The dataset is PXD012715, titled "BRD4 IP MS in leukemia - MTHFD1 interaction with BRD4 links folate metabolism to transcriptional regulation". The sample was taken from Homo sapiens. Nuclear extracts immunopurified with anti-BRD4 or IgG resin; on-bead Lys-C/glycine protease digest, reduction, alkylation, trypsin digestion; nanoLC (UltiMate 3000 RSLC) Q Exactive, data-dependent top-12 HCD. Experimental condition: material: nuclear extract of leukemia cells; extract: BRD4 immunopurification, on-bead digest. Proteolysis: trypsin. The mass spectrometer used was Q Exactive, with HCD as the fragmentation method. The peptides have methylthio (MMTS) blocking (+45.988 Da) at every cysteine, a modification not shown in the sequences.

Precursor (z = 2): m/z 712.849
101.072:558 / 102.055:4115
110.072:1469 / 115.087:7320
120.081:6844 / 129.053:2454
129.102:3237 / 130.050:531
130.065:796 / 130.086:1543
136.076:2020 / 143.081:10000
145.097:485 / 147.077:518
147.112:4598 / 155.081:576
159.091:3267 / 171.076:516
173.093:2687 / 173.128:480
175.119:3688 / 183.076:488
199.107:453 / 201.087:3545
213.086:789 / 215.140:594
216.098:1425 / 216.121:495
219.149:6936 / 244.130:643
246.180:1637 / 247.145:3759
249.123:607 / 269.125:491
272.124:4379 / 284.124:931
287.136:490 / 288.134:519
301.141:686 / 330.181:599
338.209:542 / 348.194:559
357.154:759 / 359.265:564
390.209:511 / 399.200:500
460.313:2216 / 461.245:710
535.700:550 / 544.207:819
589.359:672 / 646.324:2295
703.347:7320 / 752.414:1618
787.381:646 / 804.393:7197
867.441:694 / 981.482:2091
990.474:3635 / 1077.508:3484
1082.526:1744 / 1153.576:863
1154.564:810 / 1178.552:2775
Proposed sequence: AAEATNDYETLVK [very high]
Elemental formula: C61H97N15O24
Bond coverage: 11 of 12
Precursor neutral mass: 1423.683 Da
Order not fixed by the main ion series: none
Fragment matches:
101.072:558 = unknown / 102.055:4115 = immonium E
110.072:1469 = unknown / 115.087:7320 = a2
120.081:6844 = unknown / 129.053:2454 = unknown
129.102:3237 = y1-H2O / 130.050:531 = unknown
130.065:796 = unknown / 130.086:1543 = y1-NH3
136.076:2020 = immonium Y / 143.081:10000 = b2
145.097:485 = unknown / 147.077:518 = unknown
147.112:4598 = y1 / 155.081:576 = unknown
159.091:3267 = unknown / 171.076:516 = unknown
173.093:2687 = unknown / 173.128:480 = unknown
175.119:3688 = unknown / 183.076:488 = unknown
199.107:453 = unknown / 201.087:3545 = unknown
213.086:789 = unknown / 215.140:594 = unknown
216.098:1425 = unknown / 216.121:495 = unknown
219.149:6936 = unknown / 244.130:643 = a3
246.180:1637 = y2 / 247.145:3759 = unknown
249.123:607 = unknown / 269.125:491 = internal-ATN-H2O
272.124:4379 = b3 / 284.124:931 = unknown
287.136:490 = internal-ATN / 288.134:519 = unknown
301.141:686 = unknown / 330.181:599 = unknown
338.209:542 = unknown / 348.194:559 = unknown
357.154:759 = unknown / 359.265:564 = y3
390.209:511 = unknown / 399.200:500 = unknown
460.313:2216 = y4 / 461.245:710 = unknown
535.700:550 = unknown / 544.207:819 = unknown
589.359:672 = y5 / 646.324:2295 = unknown
703.347:7320 = unknown / 752.414:1618 = y6
787.381:646 = unknown / 804.393:7197 = unknown
867.441:694 = y7 / 981.482:2091 = y8
990.474:3635 = unknown / 1077.508:3484 = unknown
1082.526:1744 = y9 / 1153.576:863 = y10
1154.564:810 = unknown / 1178.552:2775 = unknown